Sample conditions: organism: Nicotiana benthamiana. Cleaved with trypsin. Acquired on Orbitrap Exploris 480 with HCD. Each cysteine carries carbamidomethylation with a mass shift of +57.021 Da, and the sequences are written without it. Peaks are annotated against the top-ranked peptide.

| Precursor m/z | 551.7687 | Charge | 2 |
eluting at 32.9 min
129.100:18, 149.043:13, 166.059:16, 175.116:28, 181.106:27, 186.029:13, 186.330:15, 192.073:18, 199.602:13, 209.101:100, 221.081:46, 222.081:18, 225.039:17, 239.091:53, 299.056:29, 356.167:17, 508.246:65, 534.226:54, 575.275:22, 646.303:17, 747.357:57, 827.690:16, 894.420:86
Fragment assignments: 175.116 y1; 575.275 y5; 646.303 y6; 747.357 y7; 894.420 y8; 209.101 b2; 356.167 b3; 181.106 a2
Best hit: AHFTAPSSER
Assignment confidence: very strong
Modifications: none
Formula: C47H71N15O16
Mass error: +2.3 ppm
Matched intensity: 47%